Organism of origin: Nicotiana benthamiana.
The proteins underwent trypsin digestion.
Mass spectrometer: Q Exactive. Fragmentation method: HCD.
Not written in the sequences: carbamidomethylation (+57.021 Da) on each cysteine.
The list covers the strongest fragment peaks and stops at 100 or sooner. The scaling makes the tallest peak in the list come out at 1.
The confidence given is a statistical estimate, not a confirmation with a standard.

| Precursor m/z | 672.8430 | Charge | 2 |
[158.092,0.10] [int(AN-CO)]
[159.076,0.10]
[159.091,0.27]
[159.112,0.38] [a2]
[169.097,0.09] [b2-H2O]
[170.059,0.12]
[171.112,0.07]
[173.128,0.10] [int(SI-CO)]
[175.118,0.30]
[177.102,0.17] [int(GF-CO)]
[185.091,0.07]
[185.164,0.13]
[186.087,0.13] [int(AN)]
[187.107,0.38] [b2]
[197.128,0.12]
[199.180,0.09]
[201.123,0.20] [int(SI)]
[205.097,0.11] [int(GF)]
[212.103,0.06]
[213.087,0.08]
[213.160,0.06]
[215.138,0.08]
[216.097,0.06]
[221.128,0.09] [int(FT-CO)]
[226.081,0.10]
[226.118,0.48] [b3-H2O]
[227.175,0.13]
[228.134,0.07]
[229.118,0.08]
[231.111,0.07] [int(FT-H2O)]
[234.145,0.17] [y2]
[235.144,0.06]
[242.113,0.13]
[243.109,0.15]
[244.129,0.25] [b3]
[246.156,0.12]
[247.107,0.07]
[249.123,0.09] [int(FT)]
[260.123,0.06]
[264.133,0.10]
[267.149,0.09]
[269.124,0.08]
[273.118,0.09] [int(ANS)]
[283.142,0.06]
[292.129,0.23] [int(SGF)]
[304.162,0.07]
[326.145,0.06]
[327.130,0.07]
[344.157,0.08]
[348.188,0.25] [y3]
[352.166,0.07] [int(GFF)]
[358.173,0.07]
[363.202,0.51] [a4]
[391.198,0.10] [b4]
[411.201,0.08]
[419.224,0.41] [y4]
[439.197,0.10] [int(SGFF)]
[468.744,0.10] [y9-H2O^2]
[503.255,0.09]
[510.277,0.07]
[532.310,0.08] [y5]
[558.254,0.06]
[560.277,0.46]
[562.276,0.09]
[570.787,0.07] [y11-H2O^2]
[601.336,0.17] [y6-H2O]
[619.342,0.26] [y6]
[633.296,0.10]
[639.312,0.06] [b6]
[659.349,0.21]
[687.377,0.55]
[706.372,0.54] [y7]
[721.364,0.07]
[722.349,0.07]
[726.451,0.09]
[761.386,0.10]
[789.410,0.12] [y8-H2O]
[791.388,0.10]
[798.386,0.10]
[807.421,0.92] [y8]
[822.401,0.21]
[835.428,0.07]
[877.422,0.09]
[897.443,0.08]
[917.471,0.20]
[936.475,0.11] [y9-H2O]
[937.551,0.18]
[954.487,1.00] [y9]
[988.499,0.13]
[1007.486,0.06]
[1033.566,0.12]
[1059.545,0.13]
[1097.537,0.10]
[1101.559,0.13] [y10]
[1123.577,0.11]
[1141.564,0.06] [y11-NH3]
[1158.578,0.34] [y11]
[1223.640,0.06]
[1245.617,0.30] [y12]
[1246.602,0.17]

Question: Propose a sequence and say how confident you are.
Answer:
* VSGFFTSSIANSK (almost certain)

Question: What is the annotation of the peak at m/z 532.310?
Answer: The m/z 532.310 peak is y5, meaning the last 5 residues (IANSK), charge 1+.

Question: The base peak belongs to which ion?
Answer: m/z 954.487 is identified as y9, representing the last 9 residues (FTSSIANSK), charge 1+.